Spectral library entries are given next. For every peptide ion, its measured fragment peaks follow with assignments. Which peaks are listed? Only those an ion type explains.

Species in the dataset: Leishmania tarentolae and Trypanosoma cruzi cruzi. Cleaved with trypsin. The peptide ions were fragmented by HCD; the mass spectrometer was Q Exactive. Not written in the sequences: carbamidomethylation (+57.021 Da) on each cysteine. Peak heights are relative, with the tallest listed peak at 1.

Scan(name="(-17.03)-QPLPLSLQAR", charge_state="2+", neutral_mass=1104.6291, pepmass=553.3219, ms2=[(84.045, 0.071, "a1"), (86.097, 1.000, "imm(L/I)"), (175.119, 0.118, "y1"), (181.096, 0.046, "a2"), (183.149, 0.507, "PL-CO internal"), (209.092, 0.137, "b2"), (211.144, 0.148, "PL internal"), (246.156, 0.060, "y2"), (280.164, 0.068, "PLS-H2O internal"), (294.182, 0.058, "a3"), (298.175, 0.078, "PLS internal"), (374.213, 0.125, "y3"), (391.233, 0.099, "a4"), (419.232, 0.094, "b4"), (487.298, 0.130, "y4"), (574.331, 0.749, "y5"), (687.418, 0.194, "y6"), (784.469, 0.278, "y7")])
Confidence: 0.99

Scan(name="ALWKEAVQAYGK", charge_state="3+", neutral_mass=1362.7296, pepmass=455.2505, ms2=[(101.071, 0.123, "imm(Q)"), (129.102, 0.485, "y1-H2O"), (130.086, 0.068, "y1-NH3"), (136.076, 0.204, "imm(Y)"), (147.113, 0.129, "y1"), (157.134, 1.000, "a2"), (159.092, 0.443, "imm(W)"), (185.128, 0.193, "b2"), (186.123, 0.091, "y2-H2O"), (200.103, 0.034, "QA internal"), (204.134, 0.374, "y2"), (299.170, 0.030, "AVQ internal"), (300.170, 0.038, "LW internal"), (315.182, 0.099, "WK internal"), (363.166, 0.039, "QAY internal"), (367.197, 0.231, "y3"), (371.207, 0.033, "b3"), (438.235, 0.242, "y4"), (444.222, 0.050, "WKE internal"), (497.270, 0.049, "y9++"), (515.262, 0.044, "WKEA internal"), (549.268, 0.194, "y5-NH3"), (566.293, 0.149, "y5"), (610.337, 0.035, "b5-H2O"), (628.347, 0.053, "b5"), (665.361, 0.063, "y6"), (699.384, 0.138, "b6"), (736.400, 0.091, "y7"), (847.432, 0.029, "y8-H2O"), (848.412, 0.039, "y8-NH3"), (865.439, 0.223, "y8"), (993.532, 0.059, "y9")])
Confidence: 0.99

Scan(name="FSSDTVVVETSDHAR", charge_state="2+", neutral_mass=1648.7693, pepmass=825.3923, ms2=[(120.081, 0.367, "imm(F)"), (173.129, 0.041, "TV-CO internal"), (175.119, 0.129, "y1"), (183.113, 0.029, "TV-H2O internal"), (201.124, 0.054, "TV internal"), (203.066, 0.028, "SD internal"), (207.114, 0.169, "a2"), (217.081, 0.029, "DT internal"), (217.099, 0.053, "b2-H2O"), (235.107, 0.163, "b2"), (246.156, 0.044, "y2"), (286.103, 0.105, "SDT-H2O internal"), (298.140, 0.066, "DTV-H2O internal"), (304.116, 0.047, "SDT internal"), (316.153, 0.050, "DTV internal"), (383.215, 0.370, "y3"), (391.147, 0.101, "SSDT internal"), (403.184, 0.088, "SDTV internal"), (415.216, 0.028, "DTVV internal"), (419.156, 0.074, "b4-H2O"), (437.166, 0.165, "b4"), (480.237, 0.029, "y4-H2O"), (507.255, 0.032, "y9++"), (520.206, 0.122, "b5-H2O"), (538.214, 0.137, "b5"), (585.272, 0.114, "y5"), (609.290, 0.066, "a6"), (619.272, 0.151, "b6-H2O"), (637.284, 0.078, "b6"), (686.324, 0.267, "y6"), (708.360, 0.035, "a7"), (718.339, 0.070, "b7-H2O"), (736.354, 0.057, "b7"), (815.365, 0.458, "y7"), (914.432, 0.842, "y8"), (995.485, 0.040, "y9-H2O"), (1013.502, 1.000, "y9"), (1095.533, 0.028, "y10-NH3"), (1112.569, 0.288, "y10"), (1213.613, 0.103, "y11"), (1328.648, 0.064, "y12"), (1415.691, 0.066, "y13")])
Confidence: 0.99